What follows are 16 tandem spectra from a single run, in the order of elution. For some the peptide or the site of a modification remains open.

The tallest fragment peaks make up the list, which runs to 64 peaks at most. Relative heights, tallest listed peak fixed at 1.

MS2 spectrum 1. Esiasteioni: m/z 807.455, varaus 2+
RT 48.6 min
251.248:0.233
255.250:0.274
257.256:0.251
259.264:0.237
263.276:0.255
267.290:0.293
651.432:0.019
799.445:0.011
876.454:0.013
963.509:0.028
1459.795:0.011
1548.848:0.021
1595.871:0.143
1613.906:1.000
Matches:
* [+304.2071]-QQNSNSSLK[+304.2071] (90%)
Backbone bonds with an ion: 2 of 8
Peak labels: [(651.432, "y3"), (876.454, "b5"), (1613.906, "p")]

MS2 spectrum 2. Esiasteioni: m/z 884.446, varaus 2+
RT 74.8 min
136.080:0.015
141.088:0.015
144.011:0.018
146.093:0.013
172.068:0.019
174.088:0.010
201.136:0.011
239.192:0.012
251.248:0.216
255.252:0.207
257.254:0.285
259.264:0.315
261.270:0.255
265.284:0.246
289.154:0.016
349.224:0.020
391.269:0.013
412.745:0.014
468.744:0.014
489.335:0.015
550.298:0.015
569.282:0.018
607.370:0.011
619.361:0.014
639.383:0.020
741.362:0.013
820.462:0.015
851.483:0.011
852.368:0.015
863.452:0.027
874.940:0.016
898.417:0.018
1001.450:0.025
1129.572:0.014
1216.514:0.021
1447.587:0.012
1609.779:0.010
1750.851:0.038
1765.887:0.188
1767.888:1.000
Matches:
* [+304.2071]-NMYQC[+57.0215]QMGK[+304.2071] (90%)
Backbone bonds with an ion: 3 of 8
Peak labels: [(391.269, "a1"), (550.298, "b2"), (639.383, "y3"), (1001.450, "b5"), (1767.888, "p")]

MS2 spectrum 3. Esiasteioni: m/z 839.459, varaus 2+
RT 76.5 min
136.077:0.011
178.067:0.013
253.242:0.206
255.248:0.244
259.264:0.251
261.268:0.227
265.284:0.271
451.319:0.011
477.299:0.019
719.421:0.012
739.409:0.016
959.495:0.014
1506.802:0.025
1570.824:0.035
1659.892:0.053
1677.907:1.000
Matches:
* [+304.2071]-ATIEGYC[+57.0215]QK[+304.2071] (90%)
Backbone bonds with an ion: 4 of 8
Taxon: Cricetulus griseus
Peak labels: [(136.077, "imm. Y"), (451.319, "y1"), (477.299, "b2"), (719.421, "b4"), (739.409, "y3"), (959.495, "y5"), (1677.907, "p")]

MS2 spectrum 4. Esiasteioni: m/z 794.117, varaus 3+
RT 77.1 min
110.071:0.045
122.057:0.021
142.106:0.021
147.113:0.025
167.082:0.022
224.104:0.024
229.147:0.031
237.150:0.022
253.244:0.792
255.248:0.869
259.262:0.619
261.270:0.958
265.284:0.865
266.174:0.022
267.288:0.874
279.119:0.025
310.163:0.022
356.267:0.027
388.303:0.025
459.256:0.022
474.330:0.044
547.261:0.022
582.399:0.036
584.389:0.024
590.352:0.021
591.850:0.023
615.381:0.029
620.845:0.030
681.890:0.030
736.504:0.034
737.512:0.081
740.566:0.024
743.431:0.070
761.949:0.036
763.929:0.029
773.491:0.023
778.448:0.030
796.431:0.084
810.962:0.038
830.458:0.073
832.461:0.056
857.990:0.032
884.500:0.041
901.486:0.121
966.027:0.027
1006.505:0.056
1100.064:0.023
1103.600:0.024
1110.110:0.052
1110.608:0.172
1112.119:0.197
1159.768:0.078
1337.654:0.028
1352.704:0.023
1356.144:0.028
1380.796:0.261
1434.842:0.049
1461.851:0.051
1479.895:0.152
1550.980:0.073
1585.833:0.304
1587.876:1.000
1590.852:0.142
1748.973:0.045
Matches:
* [+304.2071]-K[+304.2071]PNTETTVASEYK[+304.2071] (90%)
Backbone bonds with an ion: 5 of 12
Taxon: Cricetulus griseus
Peak labels: [(681.890, "b7-H2O^2"), (737.512, "b1"), (743.431, "y3"), (810.962, "b10-NH3^2"), (830.458, "y4"), (901.486, "y5"), (1380.796, "b7"), (1461.851, "b8-H2O"), (1479.895, "b8"), (1748.973, "b11-H2O")]

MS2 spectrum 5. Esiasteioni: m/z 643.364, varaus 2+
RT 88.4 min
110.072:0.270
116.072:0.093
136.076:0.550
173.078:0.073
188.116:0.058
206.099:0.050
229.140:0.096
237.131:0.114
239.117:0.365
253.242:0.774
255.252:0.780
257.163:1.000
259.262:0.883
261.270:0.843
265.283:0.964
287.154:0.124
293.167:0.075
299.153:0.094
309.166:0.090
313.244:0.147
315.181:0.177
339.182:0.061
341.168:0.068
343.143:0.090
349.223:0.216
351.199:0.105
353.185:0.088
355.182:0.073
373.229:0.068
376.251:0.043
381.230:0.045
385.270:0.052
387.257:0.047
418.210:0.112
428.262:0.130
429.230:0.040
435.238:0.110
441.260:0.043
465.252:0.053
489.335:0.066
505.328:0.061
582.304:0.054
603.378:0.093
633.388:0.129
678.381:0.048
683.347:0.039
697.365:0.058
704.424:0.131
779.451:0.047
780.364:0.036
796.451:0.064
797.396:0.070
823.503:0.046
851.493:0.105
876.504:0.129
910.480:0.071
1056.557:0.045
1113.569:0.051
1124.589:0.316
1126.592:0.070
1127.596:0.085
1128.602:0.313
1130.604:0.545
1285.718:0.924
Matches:
* [+304.2071]-AINTFPYR (90%)
Backbone bonds with an ion: 5 of 7
Peak labels: [(136.076, "imm. Y"), (376.251, "b1"), (418.210, "y3-NH3"), (435.238, "y3"), (489.335, "b2"), (582.304, "y4"), (603.378, "b3"), (683.347, "y5"), (704.424, "b4"), (780.364, "y6-NH3"), (797.396, "y6"), (823.503, "a5"), (851.493, "b5"), (910.480, "y7"), (1285.718, "p")]
Apparently also in the isolation window: [+304.2071]-LSQYQEPTHLPGVR, charge 3, m/z 643.69; its peaks: y4 428.262, b2 505.328, b3 633.388, y7 779.451, b4 796.451, y8 876.504

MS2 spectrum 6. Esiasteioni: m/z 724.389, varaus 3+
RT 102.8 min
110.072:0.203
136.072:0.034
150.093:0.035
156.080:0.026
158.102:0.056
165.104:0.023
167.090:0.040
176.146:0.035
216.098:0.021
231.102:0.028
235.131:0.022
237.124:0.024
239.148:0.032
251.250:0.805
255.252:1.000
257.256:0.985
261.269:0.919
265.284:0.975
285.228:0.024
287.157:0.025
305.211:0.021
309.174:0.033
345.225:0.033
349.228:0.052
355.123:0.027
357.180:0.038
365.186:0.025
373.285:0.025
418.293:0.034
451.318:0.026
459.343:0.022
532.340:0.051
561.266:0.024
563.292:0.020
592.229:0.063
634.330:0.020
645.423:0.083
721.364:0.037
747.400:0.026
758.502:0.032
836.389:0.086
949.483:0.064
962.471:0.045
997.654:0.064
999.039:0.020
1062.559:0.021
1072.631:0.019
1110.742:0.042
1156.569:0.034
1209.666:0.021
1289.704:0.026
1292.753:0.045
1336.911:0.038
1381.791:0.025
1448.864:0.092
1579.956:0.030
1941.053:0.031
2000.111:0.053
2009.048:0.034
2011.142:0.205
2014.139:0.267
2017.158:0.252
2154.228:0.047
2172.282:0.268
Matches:
* [+304.2071]-LNILQEGHSQC[+57.0215]LEAVR (90%)
Backbone bonds with an ion: 10 of 15
Peak labels: [(110.072, "imm. H"), (305.211, "cleaved tag"), (345.225, "y3"), (365.186, "y6-H2O^2"), (418.293, "b1"), (532.340, "b2"), (645.423, "b3"), (758.502, "b4"), (949.483, "b14^2"), (962.471, "y8"), (999.039, "b15^2"), (1072.631, "b7"), (1156.569, "y10")]
Apparently also in the isolation window: [+304.2071]-EEASDLLLNK[+304.2071]K[+304.2071], charge 3, m/z 724.77; its peaks: y1 451.318, b4 721.364, b5 836.389, b7 1062.559, y4 1110.742, y6 1336.911

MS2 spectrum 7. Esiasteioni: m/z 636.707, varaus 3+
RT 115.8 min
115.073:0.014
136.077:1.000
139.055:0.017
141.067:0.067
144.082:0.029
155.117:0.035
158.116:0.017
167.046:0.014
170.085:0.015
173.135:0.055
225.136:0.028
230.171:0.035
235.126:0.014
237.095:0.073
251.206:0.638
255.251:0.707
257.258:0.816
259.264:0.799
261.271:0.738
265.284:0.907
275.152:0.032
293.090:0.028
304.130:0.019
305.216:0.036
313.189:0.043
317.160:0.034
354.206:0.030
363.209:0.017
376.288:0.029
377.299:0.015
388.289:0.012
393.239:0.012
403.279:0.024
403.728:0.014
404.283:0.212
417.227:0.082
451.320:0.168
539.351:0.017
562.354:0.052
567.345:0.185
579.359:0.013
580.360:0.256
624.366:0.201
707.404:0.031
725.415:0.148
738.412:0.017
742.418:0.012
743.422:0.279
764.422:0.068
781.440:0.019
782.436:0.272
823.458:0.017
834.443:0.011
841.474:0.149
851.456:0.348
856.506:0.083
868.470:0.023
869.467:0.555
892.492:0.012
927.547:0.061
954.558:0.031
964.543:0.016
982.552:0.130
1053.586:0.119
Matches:
* [+304.2071]-VTGTPPPEFVQK[+304.2071] (90%)
Backbone bonds with an ion: 4 of 11
Peak labels: [(305.216, "cleaved tag"), (376.288, "a1"), (404.283, "b1"), (451.320, "y1"), (562.354, "b3"), (954.558, "b7")]

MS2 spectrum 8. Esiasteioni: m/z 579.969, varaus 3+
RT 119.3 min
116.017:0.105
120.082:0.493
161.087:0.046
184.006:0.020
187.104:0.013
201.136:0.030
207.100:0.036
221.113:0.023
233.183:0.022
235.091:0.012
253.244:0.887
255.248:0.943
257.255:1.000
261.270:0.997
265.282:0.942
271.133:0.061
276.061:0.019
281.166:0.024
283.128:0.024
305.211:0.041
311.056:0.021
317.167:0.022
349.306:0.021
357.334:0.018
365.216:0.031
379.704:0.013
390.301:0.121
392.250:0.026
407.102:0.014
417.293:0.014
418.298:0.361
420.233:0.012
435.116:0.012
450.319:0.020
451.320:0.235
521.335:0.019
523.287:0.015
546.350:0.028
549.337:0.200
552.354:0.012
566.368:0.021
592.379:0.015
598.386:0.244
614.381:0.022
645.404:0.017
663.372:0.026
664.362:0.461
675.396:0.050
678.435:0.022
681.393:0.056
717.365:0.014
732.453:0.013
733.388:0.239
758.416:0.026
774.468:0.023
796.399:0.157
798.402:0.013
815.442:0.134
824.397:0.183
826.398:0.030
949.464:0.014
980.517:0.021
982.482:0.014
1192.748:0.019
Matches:
* [+304.2071]-IMDC[+57.0215]VGC[+57.0215]FK[+304.2071] (99%)
Backbone bonds with an ion: 8 of 8
Taxon: Cricetulus griseus
Peak labels: [(120.082, "imm. F"), (305.211, "cleaved tag"), (390.301, "a1"), (407.102, "int MDC[+57.0215]"), (418.298, "b1"), (451.320, "y1"), (521.335, "a2"), (549.337, "b2"), (598.386, "y2"), (664.362, "b3"), (758.416, "y3"), (796.399, "a4"), (798.402, "y4-NH3"), (815.442, "y4"), (824.397, "b4")]

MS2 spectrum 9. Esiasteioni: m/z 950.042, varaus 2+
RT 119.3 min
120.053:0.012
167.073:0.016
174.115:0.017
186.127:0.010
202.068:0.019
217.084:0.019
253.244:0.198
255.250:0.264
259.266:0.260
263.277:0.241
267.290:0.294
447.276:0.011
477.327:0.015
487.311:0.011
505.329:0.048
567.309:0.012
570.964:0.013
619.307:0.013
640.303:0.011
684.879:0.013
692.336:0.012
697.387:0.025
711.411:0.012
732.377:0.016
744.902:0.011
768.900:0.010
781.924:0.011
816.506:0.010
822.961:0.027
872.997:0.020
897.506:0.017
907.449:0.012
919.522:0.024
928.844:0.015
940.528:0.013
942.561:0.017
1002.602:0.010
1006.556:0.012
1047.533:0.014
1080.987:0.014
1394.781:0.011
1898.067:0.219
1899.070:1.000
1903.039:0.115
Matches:
* [+304.2071]-SIPLSEAVTMDK[+304.2071] (90%)
Backbone bonds with an ion: 3 of 11
Peak labels: [(477.327, "a2"), (487.311, "b2-H2O"), (505.329, "b2"), (697.387, "y3"), (897.506, "y5"), (1899.070, "p")]

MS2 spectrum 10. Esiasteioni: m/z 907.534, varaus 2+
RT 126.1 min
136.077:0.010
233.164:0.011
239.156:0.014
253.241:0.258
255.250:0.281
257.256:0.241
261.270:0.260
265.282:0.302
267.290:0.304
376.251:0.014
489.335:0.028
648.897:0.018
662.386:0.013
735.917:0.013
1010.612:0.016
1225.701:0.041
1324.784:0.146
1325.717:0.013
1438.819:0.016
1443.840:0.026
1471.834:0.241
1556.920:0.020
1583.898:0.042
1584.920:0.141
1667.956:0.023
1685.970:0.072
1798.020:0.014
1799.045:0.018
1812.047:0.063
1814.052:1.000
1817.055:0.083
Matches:
* [+304.2071]-ALPYGDISELK[+304.2071] (60%)
Peak labels: [(136.077, "imm. Y"), (376.251, "b1"), (489.335, "b2"), (1325.717, "y9"), (1438.819, "y10"), (1814.052, "p")]

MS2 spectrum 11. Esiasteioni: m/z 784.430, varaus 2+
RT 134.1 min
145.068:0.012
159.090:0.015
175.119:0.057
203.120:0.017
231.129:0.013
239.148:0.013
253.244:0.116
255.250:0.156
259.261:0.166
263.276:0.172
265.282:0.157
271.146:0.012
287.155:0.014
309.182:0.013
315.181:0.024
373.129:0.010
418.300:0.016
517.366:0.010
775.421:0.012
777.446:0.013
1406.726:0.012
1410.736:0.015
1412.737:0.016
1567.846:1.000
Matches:
* [+304.2071]-LVMELSGEMVR (90%)
Backbone bonds with an ion: 4 of 10
Peak labels: [(175.119, "y1"), (418.300, "b1"), (517.366, "b2"), (775.421, "p-H2O^2"), (777.446, "b4"), (1567.846, "p")]

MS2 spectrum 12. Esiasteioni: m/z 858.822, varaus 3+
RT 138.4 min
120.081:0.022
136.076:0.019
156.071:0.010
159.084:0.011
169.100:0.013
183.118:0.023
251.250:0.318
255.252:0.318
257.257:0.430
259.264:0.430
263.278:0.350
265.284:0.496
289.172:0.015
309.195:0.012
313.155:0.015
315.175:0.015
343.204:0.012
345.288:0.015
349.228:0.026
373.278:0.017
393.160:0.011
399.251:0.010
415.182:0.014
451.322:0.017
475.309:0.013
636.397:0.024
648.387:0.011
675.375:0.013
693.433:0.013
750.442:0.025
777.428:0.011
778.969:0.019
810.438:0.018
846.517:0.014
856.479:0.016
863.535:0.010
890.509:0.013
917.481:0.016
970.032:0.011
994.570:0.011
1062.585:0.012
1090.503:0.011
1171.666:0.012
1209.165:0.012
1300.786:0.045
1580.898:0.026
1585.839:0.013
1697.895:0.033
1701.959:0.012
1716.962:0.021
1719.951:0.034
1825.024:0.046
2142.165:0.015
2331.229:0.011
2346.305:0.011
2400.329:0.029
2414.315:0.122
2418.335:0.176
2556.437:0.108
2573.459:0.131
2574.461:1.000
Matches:
* [+304.2071]-TIEELEK[+304.2071]EMLNGQK[+304.2071] (90%)
Backbone bonds with an ion: 8 of 13
Peak labels: [(451.322, "y1"), (636.397, "y3"), (648.387, "b3"), (750.442, "y4"), (777.428, "b4"), (846.517, "y5-NH3"), (856.479, "b9^2"), (863.535, "y5"), (890.509, "b5"), (970.032, "b11^2"), (994.570, "y6"), (1062.585, "b13^2"), (1580.898, "b8"), (1825.024, "b10"), (2574.461, "p")]

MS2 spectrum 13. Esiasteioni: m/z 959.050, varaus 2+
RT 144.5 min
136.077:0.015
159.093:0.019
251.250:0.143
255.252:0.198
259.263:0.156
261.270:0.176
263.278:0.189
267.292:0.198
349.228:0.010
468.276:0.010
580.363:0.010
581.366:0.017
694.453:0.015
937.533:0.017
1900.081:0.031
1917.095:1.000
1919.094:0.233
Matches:
* [+304.2071]-YLLQDTWLEK[+304.2071] (90%)
Backbone bonds with an ion: 5 of 9
Taxon: Cricetulus griseus
Peak labels: [(136.077, "imm. Y"), (159.093, "imm. W"), (468.276, "b1"), (580.363, "y2"), (581.366, "b2"), (694.453, "b3"), (937.533, "b5"), (1917.095, "p")]

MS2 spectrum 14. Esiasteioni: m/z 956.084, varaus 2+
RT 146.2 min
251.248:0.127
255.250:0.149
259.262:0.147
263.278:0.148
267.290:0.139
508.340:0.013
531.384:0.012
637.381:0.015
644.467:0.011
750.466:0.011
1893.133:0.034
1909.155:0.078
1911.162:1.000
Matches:
* [+304.2071]-LLLSSETLIEGK[+304.2071] (90%)
Backbone bonds with an ion: 5 of 11
Taxon: Cricetulus griseus
Peak labels: [(508.340, "y2"), (531.384, "b2"), (637.381, "y3"), (644.467, "b3"), (750.466, "y4"), (1911.162, "p")]

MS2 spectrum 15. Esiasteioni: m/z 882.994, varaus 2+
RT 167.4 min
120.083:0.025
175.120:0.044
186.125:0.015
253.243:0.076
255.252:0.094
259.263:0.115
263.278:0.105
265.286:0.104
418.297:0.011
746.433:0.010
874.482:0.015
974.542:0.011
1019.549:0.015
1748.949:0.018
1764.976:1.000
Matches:
* [+304.2071]-LNVDEVFEQLVR (90%)
Backbone bonds with an ion: 4 of 11
Taxon: Cricetulus griseus
Peak labels: [(175.120, "y1"), (418.297, "b1"), (746.433, "b4"), (874.482, "p-NH3^2"), (974.542, "b6"), (1019.549, "y8"), (1764.976, "p")]

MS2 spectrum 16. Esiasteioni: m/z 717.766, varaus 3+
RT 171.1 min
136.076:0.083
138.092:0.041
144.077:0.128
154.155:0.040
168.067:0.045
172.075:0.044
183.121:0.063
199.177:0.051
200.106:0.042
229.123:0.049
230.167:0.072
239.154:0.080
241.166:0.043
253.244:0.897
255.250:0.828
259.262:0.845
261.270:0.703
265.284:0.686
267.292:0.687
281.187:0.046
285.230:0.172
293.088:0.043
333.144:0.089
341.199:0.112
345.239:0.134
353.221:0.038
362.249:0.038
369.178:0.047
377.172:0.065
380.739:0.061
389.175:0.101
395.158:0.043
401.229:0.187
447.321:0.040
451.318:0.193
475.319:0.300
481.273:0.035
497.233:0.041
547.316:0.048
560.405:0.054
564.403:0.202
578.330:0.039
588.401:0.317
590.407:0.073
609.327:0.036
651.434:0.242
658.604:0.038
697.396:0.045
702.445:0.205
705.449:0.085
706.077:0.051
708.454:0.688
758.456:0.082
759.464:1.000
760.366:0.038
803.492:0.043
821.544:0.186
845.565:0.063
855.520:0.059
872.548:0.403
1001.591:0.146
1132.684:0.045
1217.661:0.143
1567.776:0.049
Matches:
* [+304.2071]-GLINGLETDLLGSLK[+304.2071] (99%)
Backbone bonds with an ion: 12 of 14
Taxon: Cricetulus griseus
Peak labels: [(447.321, "a2"), (451.318, "y1"), (475.319, "b2"), (560.405, "a3"), (564.403, "y2"), (588.401, "b3"), (651.434, "y3"), (702.445, "b4"), (708.454, "y4"), (759.464, "b5"), (821.544, "y5"), (855.520, "b6-NH3"), (872.548, "b6"), (1001.591, "b7"), (1132.684, "y8-H2O"), (1217.661, "b9")]

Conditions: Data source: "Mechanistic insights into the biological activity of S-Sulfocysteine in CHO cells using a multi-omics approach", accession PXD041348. The sample is from Cricetulus griseus. Conditions of this sample: run type: fraction series; strain: CHO-K1 GS; material: cells; extract: tryptic peptides, high pH reversed-phase fraction; fraction: fraction 3. Proteins were digested with trypsin. Instrument of acquisition: timsTOF Pro.